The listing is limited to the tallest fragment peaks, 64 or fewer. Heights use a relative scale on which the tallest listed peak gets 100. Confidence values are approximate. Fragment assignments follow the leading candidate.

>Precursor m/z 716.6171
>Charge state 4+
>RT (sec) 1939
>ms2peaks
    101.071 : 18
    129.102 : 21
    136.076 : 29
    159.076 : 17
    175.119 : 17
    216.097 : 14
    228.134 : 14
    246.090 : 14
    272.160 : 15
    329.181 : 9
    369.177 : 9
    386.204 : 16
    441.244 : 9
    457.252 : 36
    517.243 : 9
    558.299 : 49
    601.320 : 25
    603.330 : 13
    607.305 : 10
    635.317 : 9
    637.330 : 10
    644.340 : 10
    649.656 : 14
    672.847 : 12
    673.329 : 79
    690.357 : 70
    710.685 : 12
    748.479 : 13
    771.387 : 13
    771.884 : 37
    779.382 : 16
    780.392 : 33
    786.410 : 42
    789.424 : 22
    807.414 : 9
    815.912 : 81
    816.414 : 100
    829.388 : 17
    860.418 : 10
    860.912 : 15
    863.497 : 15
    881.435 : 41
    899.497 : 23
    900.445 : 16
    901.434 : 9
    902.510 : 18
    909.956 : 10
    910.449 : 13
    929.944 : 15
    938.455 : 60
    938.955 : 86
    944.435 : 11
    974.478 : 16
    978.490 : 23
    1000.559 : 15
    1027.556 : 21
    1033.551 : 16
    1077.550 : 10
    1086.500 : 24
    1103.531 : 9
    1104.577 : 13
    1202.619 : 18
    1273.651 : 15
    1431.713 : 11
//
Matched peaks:
y6: 673.329
y5: 558.299
y7: 786.410
y4: 457.252
imm Y: 136.076
b9-17: 1086.500
y8: 899.497
y9: 1027.556
a1: 101.071
y1: 175.119
b7-17: 829.388
b14-17^2+: 779.382
b17-17^2+: 974.478
b15-17^2+: 860.912
AGS internal: 216.097
b16-17^2+: 910.449
b16-18^2+: 909.956
b15-18^2+: 860.418
b10-18^2+: 607.305
y8-18^2+: 441.244
b9: 1103.531
Top candidate: QPSDRYVAWKAGSQYVQLLDTPANR (confidence 90%)
Mods: none | Formula: C127H195N37O39 | Share of listed intensity explained: 32% | Backbone bonds with an ion: 8 of 24 | Observed mass: 2862.439 Da | Residues whose order the peaks leave open: Q1-W9, K10-V16, P22-N24
Looks chimeric with: TGINMAQSAASDHDFTVLIR (3+, m/z 716.36): b2 159.076, b3 272.160, b4 386.204, b5 517.243, y7 863.497, y8 1000.559, y10 1202.619, y11 1273.651

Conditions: Species of origin: Akkermansia muciniphila ATCC BAA-835. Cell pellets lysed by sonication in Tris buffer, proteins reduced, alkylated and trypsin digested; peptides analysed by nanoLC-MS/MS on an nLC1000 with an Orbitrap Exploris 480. Proteolysis was carried out with trypsin. Mass spectrometer: Orbitrap Exploris 480. Fragmentation method: HCD.